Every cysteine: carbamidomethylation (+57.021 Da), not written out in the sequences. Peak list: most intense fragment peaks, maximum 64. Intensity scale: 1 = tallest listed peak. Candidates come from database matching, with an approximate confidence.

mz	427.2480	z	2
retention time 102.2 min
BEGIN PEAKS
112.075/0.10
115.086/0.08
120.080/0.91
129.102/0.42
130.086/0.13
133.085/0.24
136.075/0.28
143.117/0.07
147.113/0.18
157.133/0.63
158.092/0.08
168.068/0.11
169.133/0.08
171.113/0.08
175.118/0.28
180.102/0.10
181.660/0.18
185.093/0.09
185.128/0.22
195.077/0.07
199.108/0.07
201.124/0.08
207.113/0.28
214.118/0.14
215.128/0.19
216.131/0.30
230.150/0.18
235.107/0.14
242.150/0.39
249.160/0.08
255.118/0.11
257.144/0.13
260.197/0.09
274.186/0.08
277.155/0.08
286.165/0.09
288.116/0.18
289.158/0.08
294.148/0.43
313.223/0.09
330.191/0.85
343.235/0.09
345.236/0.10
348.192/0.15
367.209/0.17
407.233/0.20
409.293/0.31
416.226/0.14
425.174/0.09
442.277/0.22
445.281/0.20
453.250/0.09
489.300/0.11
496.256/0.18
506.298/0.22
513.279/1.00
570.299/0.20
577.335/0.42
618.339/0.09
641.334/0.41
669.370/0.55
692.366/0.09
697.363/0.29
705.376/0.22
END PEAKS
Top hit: AIGVPPGSR
Assignment confidence: 98%
Modified residues: none
Calculated mass: 852.4818 Da
Mass error: -0.4 ppm
Bond coverage: 5 of 8
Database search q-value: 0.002
From protein: Conserved protein (Rv0552, O06418)
Location: 304-312
Neutral mass: 852.481 Da
Order not fixed by the main ion series: A1-I2, P6-S8
Fragment ions:
m/z 157.133: a2
m/z 158.092: y1-NH3
m/z 175.118: y1
m/z 185.128: b2
m/z 242.150: b3
m/z 257.144: y5^2+
m/z 416.226: y4
m/z 496.256: y5-NH3
m/z 513.279: y5
m/z 669.370: y7
Probably co-isolated: GGVAYIM[Oxidation]K (2+, m/z 427.73): y1 147.113, b3 214.118, y2 294.148, y3 407.233, y4 570.299, y5 641.334

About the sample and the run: Sample from Mycobacterium tuberculosis H37Rv. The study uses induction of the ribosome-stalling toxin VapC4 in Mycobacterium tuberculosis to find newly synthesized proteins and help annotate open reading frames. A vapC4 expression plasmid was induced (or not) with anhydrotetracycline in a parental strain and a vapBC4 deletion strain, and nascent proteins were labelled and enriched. The digest was prepared with trypsin. The peptides were measured on Orbitrap Eclipse.